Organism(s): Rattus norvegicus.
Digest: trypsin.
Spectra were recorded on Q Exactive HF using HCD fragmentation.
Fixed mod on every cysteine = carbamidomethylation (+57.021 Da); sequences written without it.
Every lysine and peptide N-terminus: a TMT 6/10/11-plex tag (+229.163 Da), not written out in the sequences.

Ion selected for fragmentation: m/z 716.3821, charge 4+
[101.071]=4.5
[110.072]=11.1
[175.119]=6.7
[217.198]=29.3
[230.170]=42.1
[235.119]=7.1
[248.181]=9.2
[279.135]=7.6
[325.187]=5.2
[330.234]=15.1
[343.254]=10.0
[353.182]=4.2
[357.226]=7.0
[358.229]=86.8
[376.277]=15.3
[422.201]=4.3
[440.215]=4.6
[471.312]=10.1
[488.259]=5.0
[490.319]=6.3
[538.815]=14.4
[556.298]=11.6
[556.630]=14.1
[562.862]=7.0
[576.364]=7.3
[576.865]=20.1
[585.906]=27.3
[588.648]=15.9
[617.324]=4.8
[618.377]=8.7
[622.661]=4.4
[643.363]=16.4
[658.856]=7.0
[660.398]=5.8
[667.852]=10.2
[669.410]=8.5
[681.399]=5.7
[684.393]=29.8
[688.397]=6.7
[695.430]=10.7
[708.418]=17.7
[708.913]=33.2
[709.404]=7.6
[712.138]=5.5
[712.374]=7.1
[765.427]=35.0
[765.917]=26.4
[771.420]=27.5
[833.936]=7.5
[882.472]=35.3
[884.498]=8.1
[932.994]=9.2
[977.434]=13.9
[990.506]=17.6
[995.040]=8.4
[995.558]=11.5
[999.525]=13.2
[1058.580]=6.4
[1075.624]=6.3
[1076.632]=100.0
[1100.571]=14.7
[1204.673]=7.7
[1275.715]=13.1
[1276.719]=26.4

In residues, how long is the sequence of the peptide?
Peptide length = 22 residues.

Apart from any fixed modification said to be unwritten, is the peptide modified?
No modification to report.

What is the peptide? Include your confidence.
  LQGDQINTPHNVLVEYQQRPQR	90%

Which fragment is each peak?
cleaved tag: 230.17
y14++: 882.47
y5: 684.39
b5: 771.42
b4: 643.36
y14+++: 588.65
y13+++ isotope: 556.63
y13+++: 556.30
H immonium: 110.07
b2: 471.31
b1: 343.25
y15++: 932.99
b6: 884.50
y13++: 833.94
y10++: 658.86
y1: 175.12
y7++: 488.26
Q immonium: 101.07